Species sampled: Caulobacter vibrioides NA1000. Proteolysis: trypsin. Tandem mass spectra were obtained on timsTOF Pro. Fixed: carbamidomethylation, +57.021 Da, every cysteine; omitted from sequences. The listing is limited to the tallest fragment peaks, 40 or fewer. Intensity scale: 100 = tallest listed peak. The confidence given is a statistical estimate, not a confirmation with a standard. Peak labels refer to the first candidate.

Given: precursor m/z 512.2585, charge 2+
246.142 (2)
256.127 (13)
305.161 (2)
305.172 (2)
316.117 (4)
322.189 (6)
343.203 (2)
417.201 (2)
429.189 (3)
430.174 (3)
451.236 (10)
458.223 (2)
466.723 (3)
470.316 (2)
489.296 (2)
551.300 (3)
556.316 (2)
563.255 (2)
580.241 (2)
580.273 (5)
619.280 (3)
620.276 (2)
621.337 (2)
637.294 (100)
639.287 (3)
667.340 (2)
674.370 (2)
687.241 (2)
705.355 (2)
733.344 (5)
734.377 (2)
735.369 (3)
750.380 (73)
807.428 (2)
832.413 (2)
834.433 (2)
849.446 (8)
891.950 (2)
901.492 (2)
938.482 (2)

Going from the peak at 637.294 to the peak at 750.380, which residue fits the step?
The interval measures 113.086 and matches leucine or isoleucine (L/I), residue mass 113.084.

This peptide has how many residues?
9 amino acid residues.

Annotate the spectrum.
322.189 [y2 +FR] | 451.236 [y3 +E] | 580.273 [y4 +E] | 637.294 [y5 +G] | 750.380 [y6 +I] | 849.446 [y7 +V] | 305.161 [y2-17] | 619.280 [y5-18] | 620.276 [y5-17] | 733.344 [y6-17] | 832.413 [y7-17] | 256.127 [b3-18] | 246.142 [a3] | 316.117 [int(GEE)]

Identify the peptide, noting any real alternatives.
1) SSVIGEEFR (confidence 0.99)

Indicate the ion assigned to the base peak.
m/z 637.294 is due to y5, that is, the last 5 residues (GEEFR), charge 1+.

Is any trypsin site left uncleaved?
None were missed.

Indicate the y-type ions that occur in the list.
y2, y3, y4, y5, y6 and y7.